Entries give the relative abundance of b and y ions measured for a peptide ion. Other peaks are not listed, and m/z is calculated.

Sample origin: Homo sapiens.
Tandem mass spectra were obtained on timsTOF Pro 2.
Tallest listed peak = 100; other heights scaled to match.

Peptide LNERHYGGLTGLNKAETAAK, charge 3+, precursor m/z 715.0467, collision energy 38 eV
[289.19, 75] y3; [407.20, 86] b6++; [464.23, 58] b8++; [513.28, 35] b4; [520.77, 58] b9++;
[552.31, 65] y11++; [571.29, 77] b10++; [590.31, 64] y6; [599.80, 69] b11++; [637.36, 44] y13++;
[650.34, 64] b5; [656.34, 45] b12++; [713.37, 89] b13++; [718.41, 100] y7; [747.40, 20] y15++;
[777.41, 62] b14++; [812.93, 44] b15++; [813.40, 22] b6; [815.93, 42] y16++; [832.45, 76] y8;
[870.42, 44] b7; [877.45, 96] b16++; [927.44, 32] b8; [945.54, 29] y9; [958.50, 42] y18++;
[963.50, 46] b18++; [999.01, 49] b19++; [1002.56, 35] y10; [1015.52, 16] y19++; [1040.53, 54] b9;
[1103.61, 62] y11; [1141.57, 14] b10; [1216.69, 56] y12; [1330.73, 6] y14; [1425.72, 20] b13

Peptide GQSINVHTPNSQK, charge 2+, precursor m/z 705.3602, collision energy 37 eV
[273.12, 34] b3; [573.30, 64] y5; [599.31, 37] b6; [674.35, 100] y6; [736.37, 78] b7;
[811.41, 40] y7; [837.42, 43] b8; [910.47, 31] y8; [1024.52, 57] y9; [1048.52, 31] b10;
[1135.55, 18] b11; [1137.60, 46] y10; [1224.63, 41] y11; [1263.61, 38] b12

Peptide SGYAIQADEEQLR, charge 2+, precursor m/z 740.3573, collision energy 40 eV
[308.12, 100] b3; [379.16, 40] b4; [416.26, 19] y3; [492.25, 46] b5; [545.30, 54] y4;
[620.30, 32] b6; [674.35, 18] y5; [691.34, 20] b7; [789.37, 17] y6; [806.37, 14] b8;
[860.41, 37] y7; [988.47, 47] y8; [1101.55, 28] y9; [1172.59, 28] y10; [1192.51, 17] b11

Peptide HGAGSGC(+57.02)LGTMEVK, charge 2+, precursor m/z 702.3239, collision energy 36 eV
[323.15, 100] b4; [467.20, 97] b6; [627.23, 82] b7; [664.33, 56] y6; [740.31, 48] b8;
[898.38, 66] b10; [994.47, 94] y9; [1029.42, 63] b11; [1138.52, 58] y11; [1158.47, 90] b12;
[1209.56, 34] y12; [1257.54, 90] b13; [1266.58, 42] y13

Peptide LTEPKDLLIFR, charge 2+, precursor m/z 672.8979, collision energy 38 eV
[344.18, 55] b3; [435.27, 35] y3; [548.36, 49] y4; [661.44, 100] y5; [684.36, 76] b6;
[776.47, 41] y6; [797.44, 56] b7; [904.56, 28] y7; [910.52, 42] b8; [1001.61, 93] y8;
[1130.66, 68] y9; [1231.70, 35] y10

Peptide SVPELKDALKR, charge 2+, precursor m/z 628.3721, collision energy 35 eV
[487.34, 33] y4; [526.29, 55] b5; [602.36, 94] y5; [654.38, 75] b6; [730.46, 100] y6;
[769.41, 33] b7; [840.45, 13] b8; [843.54, 59] y7; [972.58, 13] y8; [1069.64, 78] y9;
[1081.63, 41] b10

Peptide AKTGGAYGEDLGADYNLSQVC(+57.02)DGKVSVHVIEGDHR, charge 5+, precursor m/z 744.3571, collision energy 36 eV
[301.19, 35] b3; [312.18, 38] y2; [475.71, 71] b10++; [481.74, 100] y8++; [484.23, 42] y4;
[486.27, 41] b6; [532.26, 38] b11++; [560.77, 55] b12++; [574.79, 38] y10++; [596.29, 65] b13++;
[613.27, 36] y5; [624.33, 61] y11++; [649.33, 43] b7; [653.80, 70] b14++; [706.35, 68] b8;
[716.89, 43] y13++; [726.35, 48] y6; [735.33, 30] b15++; [774.40, 40] y14++; [825.42, 48] y7;
[835.39, 51] b9; [854.42, 49] y15++; [892.41, 45] b18++; [903.95, 31] y16++; [950.42, 47] b10;
[956.44, 24] b19++; [962.48, 5] y8; [967.98, 83] y17++; [1011.49, 35] y18++; [1061.55, 12] y9;
[1063.51, 42] b11; [1068.04, 47] y19++; [1120.53, 14] b12; [1148.58, 27] y10; [1191.56, 46] b13;
[1247.65, 38] y11; [1264.10, 49] y22++; [1306.59, 46] b14; [1469.65, 38] b15

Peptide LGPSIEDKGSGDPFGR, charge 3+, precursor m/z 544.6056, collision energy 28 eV
[355.20, 31] b4; [379.21, 40] y3; [460.73, 40] y9++; [476.26, 39] y4; [518.25, 43] y10++;
[582.77, 63] y11++; [591.29, 25] y5; [597.32, 49] b6; [639.31, 54] y12++; [682.83, 85] y13++;
[731.35, 76] y14++; [735.34, 24] y7; [759.86, 100] y15++; [792.36, 26] y8; [920.46, 23] y9;
[1035.49, 16] y10

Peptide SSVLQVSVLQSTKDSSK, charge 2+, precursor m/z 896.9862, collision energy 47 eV
[274.14, 63] b3; [387.22, 44] b4; [436.20, 68] y4; [515.28, 57] b5; [564.30, 35] y5;
[614.35, 54] b6; [665.35, 47] y6; [701.38, 49] b7; [752.38, 26] y7; [800.45, 42] b8;
[880.44, 73] y8; [993.52, 100] y9; [1092.59, 65] y10; [1179.62, 44] y11; [1278.69, 53] y12;
[1406.75, 65] y13; [1559.83, 15] b15; [1646.86, 6] b16

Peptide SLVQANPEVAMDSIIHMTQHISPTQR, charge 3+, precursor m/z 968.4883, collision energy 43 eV
[428.25, 63] b4; [588.31, 85] y5; [969.48, 86] b18++; [1009.53, 44] b10; [1146.07, 100] y20++;
[1238.61, 97] y22++; [1352.17, 56] y24++

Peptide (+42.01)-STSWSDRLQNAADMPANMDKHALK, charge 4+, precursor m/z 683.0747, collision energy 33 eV
[421.73, 43] y7++; [478.75, 100] y8++; [562.80, 39] y10++; [591.24, 27] b5; [596.39, 43] y5;
[628.32, 31] y11++; [644.80, 19] b11++; [680.32, 5] b12++; [711.41, 35] y6; [721.35, 45] y13++;
[756.87, 39] y14++; [813.89, 40] y15++; [842.46, 27] y7; [944.42, 21] b17++; [956.50, 17] y8;
[975.45, 29] b8; [1027.54, 28] y9; [1103.51, 22] b9; [1124.59, 27] y10; [1217.55, 24] b10;
[1288.59, 18] b11

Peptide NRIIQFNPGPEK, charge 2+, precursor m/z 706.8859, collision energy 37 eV
[373.21, 61] y3; [430.23, 58] y4; [497.32, 54] b4; [527.28, 100] y5; [788.39, 57] y7;
[886.49, 17] b7; [983.54, 23] b8

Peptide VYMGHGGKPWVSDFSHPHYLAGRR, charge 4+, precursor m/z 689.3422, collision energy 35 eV
[263.14, 37] b2; [331.22, 32] y2; [394.18, 50] b3; [451.20, 54] b4; [459.28, 48] y4;
[464.23, 49] b9++; [485.27, 46] y8++; [553.80, 57] y9++; [557.27, 47] b10++; [572.36, 27] y5;
[588.26, 23] b5; [597.32, 90] y10++; [606.80, 61] b11++; [645.28, 54] b6; [650.32, 14] b12++;
[670.85, 51] y11++; [702.30, 29] b7; [707.83, 36] b13++; [728.37, 48] y12++; [735.43, 78] y6;
[771.88, 100] y13++; [821.42, 59] y14++; [824.88, 36] b15++; [830.40, 48] b8; [872.48, 35] y7;
[893.41, 31] b16++; [914.46, 30] y15++; [962.98, 94] y16++; [969.54, 50] y8; [1010.47, 41] b18++;
[1027.03, 36] y17++; [1084.05, 53] y19++; [1092.00, 46] b19++; [1113.53, 33] b10; [1193.63, 22] y10

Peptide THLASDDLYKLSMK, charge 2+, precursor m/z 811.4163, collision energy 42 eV
[239.11, 100] b2; [352.20, 68] b3; [423.24, 48] b4; [478.27, 66] y4; [625.29, 66] b6;
[740.32, 16] b7; [769.43, 8] y6; [997.54, 47] y8; [1016.47, 38] b9; [1144.56, 20] b10;
[1199.60, 78] y10; [1270.63, 44] y11